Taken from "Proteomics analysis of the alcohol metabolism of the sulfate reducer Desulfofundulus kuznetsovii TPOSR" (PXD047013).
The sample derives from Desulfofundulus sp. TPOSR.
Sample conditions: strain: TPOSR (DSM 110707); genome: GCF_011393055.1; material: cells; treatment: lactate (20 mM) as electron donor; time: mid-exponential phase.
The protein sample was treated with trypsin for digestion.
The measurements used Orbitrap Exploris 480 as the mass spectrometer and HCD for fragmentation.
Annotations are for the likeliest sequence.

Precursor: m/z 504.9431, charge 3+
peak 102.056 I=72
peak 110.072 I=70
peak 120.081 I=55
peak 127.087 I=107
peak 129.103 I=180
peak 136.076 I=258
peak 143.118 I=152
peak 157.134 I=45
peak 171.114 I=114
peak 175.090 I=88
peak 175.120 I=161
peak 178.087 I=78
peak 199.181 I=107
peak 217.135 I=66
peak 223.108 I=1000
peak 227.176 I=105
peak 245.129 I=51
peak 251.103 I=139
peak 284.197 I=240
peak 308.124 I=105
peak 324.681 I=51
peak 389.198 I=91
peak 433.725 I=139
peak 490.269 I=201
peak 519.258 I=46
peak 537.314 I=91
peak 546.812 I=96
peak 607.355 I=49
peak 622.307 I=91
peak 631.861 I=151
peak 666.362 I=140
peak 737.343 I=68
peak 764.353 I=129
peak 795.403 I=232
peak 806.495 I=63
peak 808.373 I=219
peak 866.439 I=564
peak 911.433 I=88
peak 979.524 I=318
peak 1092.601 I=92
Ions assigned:
175.120 y1 +R
537.314 y4 +AYK
666.362 y5 +E
795.403 y6 +E
866.439 y7 +A
433.725 y7^2
979.524 y8 +L
490.269 y8^2
1092.601 y9 +L
546.812 y9^2
631.861 y11^2 +GL
251.103 b2 +SY
308.124 b3 +G
324.681 y5-H2O^2
389.198 y6-H2O^2
223.108 a2
143.118 internal GL-CO
171.114 internal GL
199.181 internal LL-CO
227.176 internal LL
284.197 internal GLL
102.056 immonium E
136.076 immonium Y
Candidate: SYGLLLAEEAYKR [very strong, 99%]
Mods: none
Calculated monoisotopic mass: 1511.7984 Da
Cleavages seen: 9 of 12
Protein match: Phenylacetate-coenzyme A ligase (SAMN02745219_00225, A0A1M6APC6)
Position in protein: 186-198
Order not fixed by the main ion series: S1-Y2, A10-K12